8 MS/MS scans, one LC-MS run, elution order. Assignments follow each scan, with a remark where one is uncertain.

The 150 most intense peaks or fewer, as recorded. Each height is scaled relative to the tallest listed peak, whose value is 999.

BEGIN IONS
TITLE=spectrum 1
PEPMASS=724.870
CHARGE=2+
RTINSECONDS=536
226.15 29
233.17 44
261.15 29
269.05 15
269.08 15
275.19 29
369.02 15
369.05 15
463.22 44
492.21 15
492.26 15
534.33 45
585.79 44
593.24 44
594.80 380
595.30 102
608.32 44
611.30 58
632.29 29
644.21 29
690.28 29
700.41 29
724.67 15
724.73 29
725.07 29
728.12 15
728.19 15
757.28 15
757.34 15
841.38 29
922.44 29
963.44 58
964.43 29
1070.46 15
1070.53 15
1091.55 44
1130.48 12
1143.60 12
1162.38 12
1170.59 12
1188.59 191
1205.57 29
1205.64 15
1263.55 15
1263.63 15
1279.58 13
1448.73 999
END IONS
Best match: FLPKDVQESGSNK - 90%
Labelled peaks: a2 (233.17), b2 (261.15), b11-H2O++ (585.79), b11++ (594.80), b11++ iso1 (595.30), b6 (700.41), y9 (963.44), y10 (1091.55), b11-H2O (1170.59), b11 (1188.59)

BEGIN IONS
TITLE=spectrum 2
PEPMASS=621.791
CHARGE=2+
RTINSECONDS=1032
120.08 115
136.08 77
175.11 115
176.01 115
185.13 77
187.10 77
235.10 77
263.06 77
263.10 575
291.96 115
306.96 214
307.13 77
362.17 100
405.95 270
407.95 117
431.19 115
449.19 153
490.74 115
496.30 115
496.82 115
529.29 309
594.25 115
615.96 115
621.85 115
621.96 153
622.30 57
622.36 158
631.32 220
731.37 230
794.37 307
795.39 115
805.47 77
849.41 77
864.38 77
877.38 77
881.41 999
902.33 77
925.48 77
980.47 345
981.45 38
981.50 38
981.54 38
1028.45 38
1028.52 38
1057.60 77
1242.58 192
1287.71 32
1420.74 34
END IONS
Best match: DFVSYGNAVDR - 90%
Labelled peaks: immonium F (120.08), immonium Y (136.08), a2 (235.10), b2 (263.10), b3 (362.17), b4-H2O (431.19), b4 (449.19), y9++ (490.74), b5-H2O (594.25), y6 (631.32), y7 (794.37), y8-NH3 (864.38), y8 (881.41), y9 (980.47)

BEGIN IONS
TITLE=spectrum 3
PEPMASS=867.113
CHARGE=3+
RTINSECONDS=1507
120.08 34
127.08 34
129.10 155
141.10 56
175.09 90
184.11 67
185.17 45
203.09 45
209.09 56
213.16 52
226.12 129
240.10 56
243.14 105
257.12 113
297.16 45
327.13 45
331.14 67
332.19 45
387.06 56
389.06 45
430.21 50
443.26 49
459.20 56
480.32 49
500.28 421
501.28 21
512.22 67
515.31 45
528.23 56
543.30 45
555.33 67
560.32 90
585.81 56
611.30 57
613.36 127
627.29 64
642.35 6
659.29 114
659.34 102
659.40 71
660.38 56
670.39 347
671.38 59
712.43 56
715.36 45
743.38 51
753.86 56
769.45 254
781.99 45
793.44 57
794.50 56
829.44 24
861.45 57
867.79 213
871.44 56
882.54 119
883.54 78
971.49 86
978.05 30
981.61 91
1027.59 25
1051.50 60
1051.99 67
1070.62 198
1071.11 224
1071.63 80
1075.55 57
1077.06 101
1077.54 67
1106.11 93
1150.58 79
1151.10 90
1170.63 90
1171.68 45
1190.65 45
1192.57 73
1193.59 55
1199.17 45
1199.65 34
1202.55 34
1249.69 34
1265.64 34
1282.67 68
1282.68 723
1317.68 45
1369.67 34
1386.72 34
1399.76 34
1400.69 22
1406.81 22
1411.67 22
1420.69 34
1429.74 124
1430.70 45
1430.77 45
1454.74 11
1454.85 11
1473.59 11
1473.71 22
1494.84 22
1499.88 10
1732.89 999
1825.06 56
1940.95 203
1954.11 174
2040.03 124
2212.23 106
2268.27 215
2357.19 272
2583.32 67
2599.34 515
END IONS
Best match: NKGFIVPNYHFPANEQNVEILR - 90%
Labelled peaks: immonium F (120.08), b2-NH3 (226.12), b2 (243.14), b4-NH3 (430.21), internal-PNYH (512.22), b5 (560.32), b10++ (585.81), internal-PNYHF (659.29), b11++ (659.34), b6 (659.40), y12++ (715.36), b13++ (743.38), p-NH3+++ (861.45), y18++ (1077.06), y19++ (1150.58), y11-NH3 (1265.64), y11 (1282.68), b11 (1317.68), y12 (1429.74), y16 (1940.95), y17 (2040.03), y20 (2357.19), p (2599.34)

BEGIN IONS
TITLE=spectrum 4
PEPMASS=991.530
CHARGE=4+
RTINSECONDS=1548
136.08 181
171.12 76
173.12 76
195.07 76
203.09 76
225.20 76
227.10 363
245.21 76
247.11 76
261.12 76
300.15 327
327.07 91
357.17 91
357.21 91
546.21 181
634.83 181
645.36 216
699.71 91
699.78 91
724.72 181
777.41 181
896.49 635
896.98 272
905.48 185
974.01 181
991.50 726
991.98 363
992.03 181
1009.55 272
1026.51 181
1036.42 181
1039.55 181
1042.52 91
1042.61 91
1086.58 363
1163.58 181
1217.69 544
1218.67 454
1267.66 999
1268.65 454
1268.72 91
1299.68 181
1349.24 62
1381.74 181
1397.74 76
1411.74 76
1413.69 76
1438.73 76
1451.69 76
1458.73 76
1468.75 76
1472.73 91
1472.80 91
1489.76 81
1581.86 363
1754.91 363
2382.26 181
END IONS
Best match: VAEVKDEELREVALPIPEPGPQSVIPPEKPLDESQK - 60%
Labelled peaks: b2 (171.12), b3 (300.15), internal-EVK (357.21), b20+++ (724.72), b16++ (896.49), b18++ (1009.55), b20++ (1086.58), y11 (1267.66), b12 (1397.74), b13 (1468.75), b14 (1581.86), y22 (2382.26)

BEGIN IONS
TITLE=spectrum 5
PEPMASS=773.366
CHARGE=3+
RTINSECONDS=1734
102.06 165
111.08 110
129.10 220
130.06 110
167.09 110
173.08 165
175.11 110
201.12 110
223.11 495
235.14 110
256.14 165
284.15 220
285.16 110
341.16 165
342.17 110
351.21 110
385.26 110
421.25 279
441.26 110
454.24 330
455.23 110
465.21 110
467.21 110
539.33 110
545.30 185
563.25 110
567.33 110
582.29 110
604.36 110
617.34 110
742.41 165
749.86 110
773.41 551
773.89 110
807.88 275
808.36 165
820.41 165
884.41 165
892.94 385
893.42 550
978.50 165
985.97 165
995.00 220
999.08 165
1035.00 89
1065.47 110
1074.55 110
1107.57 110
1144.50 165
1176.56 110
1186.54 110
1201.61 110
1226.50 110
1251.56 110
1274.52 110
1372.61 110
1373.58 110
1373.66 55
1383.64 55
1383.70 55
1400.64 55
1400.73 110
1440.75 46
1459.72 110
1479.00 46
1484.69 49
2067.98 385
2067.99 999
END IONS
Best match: SYPWGIIEVENENHNDFVR - 90%
Labelled peaks: a2 (223.11), internal-PWG (341.16), y3 (421.25), internal-PWGII (567.33), y13++ (807.88), y7-NH3 (884.41), y15++ (892.94), y16++ (985.97), y9 (1144.50), y11 (1372.61), b12-NH3 (1400.64), y17 (2067.99)

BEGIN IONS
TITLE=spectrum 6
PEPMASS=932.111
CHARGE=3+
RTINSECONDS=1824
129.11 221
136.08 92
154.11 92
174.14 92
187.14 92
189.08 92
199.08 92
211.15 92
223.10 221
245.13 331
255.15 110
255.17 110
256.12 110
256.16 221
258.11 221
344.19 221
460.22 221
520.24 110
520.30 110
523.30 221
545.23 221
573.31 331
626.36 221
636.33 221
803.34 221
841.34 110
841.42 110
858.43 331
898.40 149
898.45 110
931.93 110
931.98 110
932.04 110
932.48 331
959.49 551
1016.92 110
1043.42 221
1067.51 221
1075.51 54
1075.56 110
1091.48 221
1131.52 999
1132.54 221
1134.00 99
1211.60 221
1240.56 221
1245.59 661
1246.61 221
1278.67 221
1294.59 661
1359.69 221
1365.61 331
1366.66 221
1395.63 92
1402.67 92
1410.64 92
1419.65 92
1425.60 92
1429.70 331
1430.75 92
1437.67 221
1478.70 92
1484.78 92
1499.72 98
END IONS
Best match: LNTLMGQTEQELAAYGDTPANLNDSK - 90%
Labelled peaks: immonium Y (136.08), y4-H2O++ (223.10), internal-LAA (256.16), internal-NTLM (460.22), b5 (573.31), b8-H2O (841.42), y8 (858.43), y9 (959.49), y11 (1131.52), b11 (1245.59), y12 (1294.59), y13 (1365.61), y14-NH3 (1419.65), b13 (1429.70)

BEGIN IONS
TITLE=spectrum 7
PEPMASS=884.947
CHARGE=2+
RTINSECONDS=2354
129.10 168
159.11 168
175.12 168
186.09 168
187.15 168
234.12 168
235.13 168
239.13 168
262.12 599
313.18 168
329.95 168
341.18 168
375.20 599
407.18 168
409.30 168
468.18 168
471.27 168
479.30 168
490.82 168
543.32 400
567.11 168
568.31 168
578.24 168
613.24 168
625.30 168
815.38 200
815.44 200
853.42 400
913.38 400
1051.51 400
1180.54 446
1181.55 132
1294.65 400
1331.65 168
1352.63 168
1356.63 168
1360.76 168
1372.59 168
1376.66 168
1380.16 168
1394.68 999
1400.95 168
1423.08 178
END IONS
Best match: NFITIEQALNDFTSR - 90%
Labelled peaks: b2 (262.12), internal-QAL (313.18), b3 (375.20), y5 (625.30), y9 (1051.51), y10 (1180.54), y10 iso1 (1181.55), y12-H2O (1376.66), y12 (1394.68)

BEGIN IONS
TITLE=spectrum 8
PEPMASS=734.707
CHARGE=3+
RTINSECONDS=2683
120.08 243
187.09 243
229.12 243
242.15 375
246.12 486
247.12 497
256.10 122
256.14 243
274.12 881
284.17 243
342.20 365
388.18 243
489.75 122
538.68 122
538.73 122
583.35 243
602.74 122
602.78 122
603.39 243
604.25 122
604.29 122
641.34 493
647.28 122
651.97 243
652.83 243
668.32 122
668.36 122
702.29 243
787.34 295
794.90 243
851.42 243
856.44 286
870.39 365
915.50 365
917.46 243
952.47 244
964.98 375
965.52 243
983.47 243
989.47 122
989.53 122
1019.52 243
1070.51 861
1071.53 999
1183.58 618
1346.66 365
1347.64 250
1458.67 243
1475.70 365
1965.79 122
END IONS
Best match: SWVELIQYISDNIEEVHK - 90%
Labelled peaks: a2 (246.12), b2 (274.12), y2 (284.17), y7-NH3 (851.42), b7 (856.44), y16++ (964.98), y8 (983.47), b8 (1019.52), y9 (1070.51), y10 (1183.58), y11 (1346.66)

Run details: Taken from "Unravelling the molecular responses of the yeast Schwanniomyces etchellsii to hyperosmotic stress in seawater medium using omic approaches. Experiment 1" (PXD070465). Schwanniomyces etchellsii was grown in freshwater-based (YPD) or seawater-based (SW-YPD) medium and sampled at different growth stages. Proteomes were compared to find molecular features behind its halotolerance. The sample: organism: Schwanniomyces etchellsii; strain: CECT 11406; material: yeast cells. Proteins were cut into peptides with trypsin. MS/MS acquired on TripleTOF 6600+.